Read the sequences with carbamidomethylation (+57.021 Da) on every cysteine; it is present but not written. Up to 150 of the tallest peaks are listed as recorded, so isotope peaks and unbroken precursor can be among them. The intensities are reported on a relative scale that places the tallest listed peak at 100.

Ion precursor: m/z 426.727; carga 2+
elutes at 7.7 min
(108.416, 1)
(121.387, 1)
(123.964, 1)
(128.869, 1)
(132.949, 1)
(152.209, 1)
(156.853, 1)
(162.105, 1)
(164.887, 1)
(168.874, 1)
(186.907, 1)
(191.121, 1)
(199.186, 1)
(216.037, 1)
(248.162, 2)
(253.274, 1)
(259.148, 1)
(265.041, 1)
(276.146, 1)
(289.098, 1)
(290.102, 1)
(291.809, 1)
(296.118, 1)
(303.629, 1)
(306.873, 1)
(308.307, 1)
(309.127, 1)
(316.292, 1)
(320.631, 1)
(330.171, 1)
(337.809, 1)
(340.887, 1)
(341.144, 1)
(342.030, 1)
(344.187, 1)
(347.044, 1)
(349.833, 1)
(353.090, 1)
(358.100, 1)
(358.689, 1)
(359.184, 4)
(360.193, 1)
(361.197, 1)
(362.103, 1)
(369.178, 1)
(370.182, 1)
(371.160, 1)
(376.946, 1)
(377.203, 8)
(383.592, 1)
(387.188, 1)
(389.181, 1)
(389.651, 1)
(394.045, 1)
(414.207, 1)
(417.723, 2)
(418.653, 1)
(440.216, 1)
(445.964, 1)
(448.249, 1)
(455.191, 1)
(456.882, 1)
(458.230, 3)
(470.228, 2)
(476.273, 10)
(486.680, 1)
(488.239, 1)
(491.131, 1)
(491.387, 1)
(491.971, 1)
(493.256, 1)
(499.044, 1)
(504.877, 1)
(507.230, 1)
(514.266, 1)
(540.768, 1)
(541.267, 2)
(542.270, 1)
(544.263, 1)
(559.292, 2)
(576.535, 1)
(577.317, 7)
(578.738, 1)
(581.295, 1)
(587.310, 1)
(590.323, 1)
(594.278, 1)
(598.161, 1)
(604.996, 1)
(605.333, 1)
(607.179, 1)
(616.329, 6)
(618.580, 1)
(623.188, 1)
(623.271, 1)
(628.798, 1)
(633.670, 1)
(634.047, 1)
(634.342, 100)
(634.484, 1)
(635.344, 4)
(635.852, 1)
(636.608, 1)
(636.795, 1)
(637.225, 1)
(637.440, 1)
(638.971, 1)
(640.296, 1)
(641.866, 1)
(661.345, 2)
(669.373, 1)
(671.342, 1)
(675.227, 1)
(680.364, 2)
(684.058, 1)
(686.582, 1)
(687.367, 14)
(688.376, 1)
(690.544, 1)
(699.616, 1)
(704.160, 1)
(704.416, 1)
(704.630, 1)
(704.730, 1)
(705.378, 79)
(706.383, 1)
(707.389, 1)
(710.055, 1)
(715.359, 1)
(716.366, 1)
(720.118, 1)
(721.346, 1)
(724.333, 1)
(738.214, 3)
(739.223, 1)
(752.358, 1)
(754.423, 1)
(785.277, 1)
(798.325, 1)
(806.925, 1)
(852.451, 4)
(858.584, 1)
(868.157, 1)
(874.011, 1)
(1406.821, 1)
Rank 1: FAGTVETK
Match probability: 99%
Could also be: -
Monoisotopic mass: 851.4389 Da
Matched intensity: 75%
Backbone bonds with an ion: 6 of 7
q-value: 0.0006
Precursor neutral mass: 851.439 Da
Residues the ladder does not order: T7-K8
Labelled peaks:
248.162,y2+
377.203,y3+
476.273,y4+
577.317,y5+
634.342,y6+
705.378,y7+
616.329,y6-H2O+
687.367,y7-H2O+
344.187,y7-H2O++
191.121,a2+
417.723,precursor-H2O++
852.451,precursor+
387.188,internal-GTVE
635.344,y6+ M+1
688.376,y7-H2O+ M+1
706.383,y7+ M+1
707.389,y7+ M+2

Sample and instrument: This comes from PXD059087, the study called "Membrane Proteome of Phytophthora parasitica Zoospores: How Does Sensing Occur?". Source species: Phytophthora nicotianae. Conditions of this sample: material: zoospore cell body membrane fraction; time: zoospore stage; medium: V8 liquid medium, then 2% water agar for 7 days, zoospores released in water; extract: membrane-enriched (Mem-PER), SDS-PAGE gel band in-gel tryptic digest. Protein digestion was performed with trypsin. The measurements were made on timsTOF Pro.